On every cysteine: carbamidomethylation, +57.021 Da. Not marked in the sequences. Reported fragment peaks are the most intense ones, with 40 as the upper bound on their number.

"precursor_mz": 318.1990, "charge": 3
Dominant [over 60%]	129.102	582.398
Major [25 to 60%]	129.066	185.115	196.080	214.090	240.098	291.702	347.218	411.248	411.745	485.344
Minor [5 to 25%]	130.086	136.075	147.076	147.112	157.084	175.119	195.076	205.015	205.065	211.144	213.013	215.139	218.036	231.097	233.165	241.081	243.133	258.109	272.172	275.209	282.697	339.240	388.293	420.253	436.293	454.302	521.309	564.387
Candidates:
  IEQPPLKK, very high, 99%
Calculated monoisotopic mass: 951.5753 Da
Mass error: -0.2 ppm
Matched intensity: 59%
Bonds covered: 7 of 7
Protein match: Nuclear pore complex protein DDB_G0274915 (DDB_G0274915, Q555D2)
Stretches of unproven order: none
Ion assignments: 129.102 y1-H2O, 130.086 y1-NH3, 147.112 y1, 211.144 internal-PL, 215.139 a2, 240.098 internal-EQ-H2O, 243.133 b2, 258.109 internal-EQ, 275.209 y2, 291.702 y5²⁺, 339.240 internal-PLK, 347.218 y6-NH3²⁺, 388.293 y3, 411.248 y7-H2O²⁺, 411.745 y7-NH3²⁺, 420.253 y7²⁺, 436.293 internal-PPLK, 485.344 y4, 582.398 y5

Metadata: Species sampled: Dictyostelium discoideum. Digestion of the proteins employed trypsin. Setup: Q Exactive Plus, HCD.